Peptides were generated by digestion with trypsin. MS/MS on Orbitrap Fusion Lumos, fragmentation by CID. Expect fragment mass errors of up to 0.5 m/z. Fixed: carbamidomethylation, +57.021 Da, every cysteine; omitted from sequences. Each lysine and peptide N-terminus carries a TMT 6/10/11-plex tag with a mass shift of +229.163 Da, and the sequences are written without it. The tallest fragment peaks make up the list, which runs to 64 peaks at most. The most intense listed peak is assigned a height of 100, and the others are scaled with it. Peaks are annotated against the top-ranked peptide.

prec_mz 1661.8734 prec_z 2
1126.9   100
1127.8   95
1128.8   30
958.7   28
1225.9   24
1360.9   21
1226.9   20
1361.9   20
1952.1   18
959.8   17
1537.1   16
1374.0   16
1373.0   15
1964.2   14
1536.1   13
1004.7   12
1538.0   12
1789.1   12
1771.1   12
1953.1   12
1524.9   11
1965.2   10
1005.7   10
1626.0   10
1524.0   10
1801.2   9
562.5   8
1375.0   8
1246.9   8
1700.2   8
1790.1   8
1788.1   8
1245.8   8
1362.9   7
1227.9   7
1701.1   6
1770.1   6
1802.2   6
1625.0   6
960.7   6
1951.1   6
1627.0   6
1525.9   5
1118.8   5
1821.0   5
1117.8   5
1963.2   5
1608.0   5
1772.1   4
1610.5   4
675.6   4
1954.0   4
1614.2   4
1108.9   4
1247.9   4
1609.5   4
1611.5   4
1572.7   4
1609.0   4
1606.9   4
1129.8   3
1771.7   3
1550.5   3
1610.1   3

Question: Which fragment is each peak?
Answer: 562.5 [y3] | 675.6 [y4] | 958.7 [y6] | 1126.9 [y8] | 1225.9 [y9] | 1373.0 [y10] | 1536.1 [y11] | 1963.2 [y14] | 1004.7 [b8] | 1117.8 [b9] | 1245.8 [b10] | 1360.9 [b11] | 1524.0 [b12] | 1625.0 [b13] | 1788.1 [b14] | 1951.1 [b15] | 1108.9 [y8-H2O] | 1606.9 [b13-H2O] | 1608.0 [b13-NH3] | 1770.1 [b14-H2O] | 1771.1 [b14-NH3] | 959.8 [y6 M+1] | 1005.7 [b8 M+1] | 1226.9 [y9 M+1] | 1361.9 [b11 M+1] | 1374.0 [y10 M+1] | 1524.9 [b12 M+1] | 1609.0 [b13-NH3 M+1]

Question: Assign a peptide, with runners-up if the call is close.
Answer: IVTSASTDLQDYTYYFVPAPWLSVK
Reliability: almost certain
Could also be: none in contention

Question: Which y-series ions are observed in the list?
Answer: y3, y4, y6, y8, y9, y10, y11 and y14.